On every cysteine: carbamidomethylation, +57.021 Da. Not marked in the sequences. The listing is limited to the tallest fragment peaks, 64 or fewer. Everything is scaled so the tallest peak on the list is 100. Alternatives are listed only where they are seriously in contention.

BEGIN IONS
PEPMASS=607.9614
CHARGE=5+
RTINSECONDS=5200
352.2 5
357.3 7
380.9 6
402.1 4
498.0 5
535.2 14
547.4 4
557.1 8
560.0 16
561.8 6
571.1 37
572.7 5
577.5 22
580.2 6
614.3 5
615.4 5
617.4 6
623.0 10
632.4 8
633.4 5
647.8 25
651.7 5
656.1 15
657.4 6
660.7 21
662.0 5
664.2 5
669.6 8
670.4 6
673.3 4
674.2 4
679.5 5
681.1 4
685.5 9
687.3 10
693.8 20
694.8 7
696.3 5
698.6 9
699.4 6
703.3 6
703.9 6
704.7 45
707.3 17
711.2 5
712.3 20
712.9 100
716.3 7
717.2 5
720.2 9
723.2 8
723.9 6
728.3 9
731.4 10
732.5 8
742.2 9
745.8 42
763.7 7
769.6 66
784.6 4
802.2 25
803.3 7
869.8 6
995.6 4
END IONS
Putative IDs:
1. DMRQTVAVGVIKAVEKVAPGAAKVTKAAVK | 99%
Calculated mass: 3034.7689 Da; Precursor mass error: +0.6 ppm; Explained intensity: 49%; Bond coverage: 13 of 29; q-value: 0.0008; Measured neutral mass: 3034.771 Da; Peptide ends: one end was not made by the enzyme; Stretches of unproven order: D1-T5, V14-E15, V17-A18, P19-V24, T25-K30
Fragment ions:
mz,ion
617.4,y6+
571.1,y12++
656.1,y14++
720.2,y15++
869.8,y18++
623.0,y19+++
660.7,y20+++
693.8,y21+++
712.9,y22+++
745.8,y23+++
769.6,y24+++
632.4,b5+
731.4,b6+
685.5,b13++
698.6,y7-H2O+
802.2,b7+ or y25+++

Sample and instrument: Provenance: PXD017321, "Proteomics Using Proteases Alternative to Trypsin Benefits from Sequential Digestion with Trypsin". Species sampled: Schizosaccharomyces pombe OY26. Conditions of this sample: strain: oy26; material: whole cell lysate; extract: in-gel digest with AspN. The digest was prepared with Asp-N. Instrument: LTQ Orbitrap Elite; fragmentation: CID. Fragments were measured at unit resolution, so match them within 0.5 m/z.